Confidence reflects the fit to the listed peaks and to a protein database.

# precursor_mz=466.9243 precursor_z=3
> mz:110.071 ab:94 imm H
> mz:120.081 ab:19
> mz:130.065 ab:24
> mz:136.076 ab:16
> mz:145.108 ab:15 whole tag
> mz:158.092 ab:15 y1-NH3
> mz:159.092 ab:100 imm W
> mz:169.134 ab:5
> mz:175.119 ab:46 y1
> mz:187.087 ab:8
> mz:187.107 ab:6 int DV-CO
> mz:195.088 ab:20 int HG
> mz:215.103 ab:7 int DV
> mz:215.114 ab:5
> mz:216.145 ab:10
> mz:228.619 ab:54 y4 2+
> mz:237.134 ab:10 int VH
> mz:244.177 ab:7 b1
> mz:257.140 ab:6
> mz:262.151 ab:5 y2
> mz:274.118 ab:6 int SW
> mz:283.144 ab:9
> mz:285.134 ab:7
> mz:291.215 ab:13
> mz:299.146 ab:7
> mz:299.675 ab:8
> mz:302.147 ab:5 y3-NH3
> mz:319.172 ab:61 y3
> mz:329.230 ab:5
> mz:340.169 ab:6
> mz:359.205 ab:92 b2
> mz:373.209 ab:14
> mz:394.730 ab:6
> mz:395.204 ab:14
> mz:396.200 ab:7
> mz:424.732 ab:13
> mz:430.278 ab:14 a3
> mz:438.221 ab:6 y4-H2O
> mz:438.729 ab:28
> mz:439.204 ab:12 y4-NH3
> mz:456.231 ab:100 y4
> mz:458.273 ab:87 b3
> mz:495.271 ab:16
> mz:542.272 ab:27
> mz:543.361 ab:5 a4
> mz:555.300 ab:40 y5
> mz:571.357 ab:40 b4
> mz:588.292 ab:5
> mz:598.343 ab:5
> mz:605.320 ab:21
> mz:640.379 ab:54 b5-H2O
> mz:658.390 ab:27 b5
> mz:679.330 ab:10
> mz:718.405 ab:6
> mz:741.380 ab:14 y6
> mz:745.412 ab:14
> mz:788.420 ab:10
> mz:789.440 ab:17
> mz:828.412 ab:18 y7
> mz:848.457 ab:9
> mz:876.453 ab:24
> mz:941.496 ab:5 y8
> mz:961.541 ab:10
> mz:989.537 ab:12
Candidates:
1. (itraq4)-VDVLSWVHGSR (secure)
Modifications: an iTRAQ 4-plex tag on the N-terminus
Formula: C60[13C]3H99N18[15N]O17
Explained intensity: 70%
Bond coverage: 10 of 10
Residues the ladder does not order: none

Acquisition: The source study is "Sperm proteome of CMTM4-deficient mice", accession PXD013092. Material from Mus musculus was analysed. Conditions of this sample: material: sperm; itraq mix: Cmtm4 knockout and wild type. Digest: trypsin. Analysis was carried out on Q Exactive.